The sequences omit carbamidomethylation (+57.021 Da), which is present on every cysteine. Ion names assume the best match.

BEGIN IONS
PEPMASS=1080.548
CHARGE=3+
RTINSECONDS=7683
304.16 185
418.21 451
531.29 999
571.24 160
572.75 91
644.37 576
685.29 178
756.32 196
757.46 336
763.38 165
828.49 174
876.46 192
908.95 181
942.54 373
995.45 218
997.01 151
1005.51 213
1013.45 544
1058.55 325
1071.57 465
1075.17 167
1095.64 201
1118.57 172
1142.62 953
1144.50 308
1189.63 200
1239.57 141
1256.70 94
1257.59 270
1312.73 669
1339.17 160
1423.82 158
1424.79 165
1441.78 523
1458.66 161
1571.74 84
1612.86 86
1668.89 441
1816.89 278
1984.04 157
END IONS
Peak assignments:
304.16,y2
418.21,y3
531.29,y4
571.24,b5
644.37,y5
685.29,b6
756.32,b7
757.46,y6
828.49,y7
942.54,y8
995.45,b10-H2O
1013.45,b10
1071.57,y9
1142.62,y10
1144.50,b11
1239.57,b12-H2O
1257.59,b12
1312.73,y12
1441.78,y13
1458.66,b15
1571.74,b16
1668.89,y16
Proposed sequence: TPDEQNATGVMIGSGIGGIEGIAENALILNER (prob. 0.99)
Matched intensity: 73%
Bond coverage: 19 of 31

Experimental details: Digestion enzyme: trypsin. Instrument of acquisition: Q Exactive.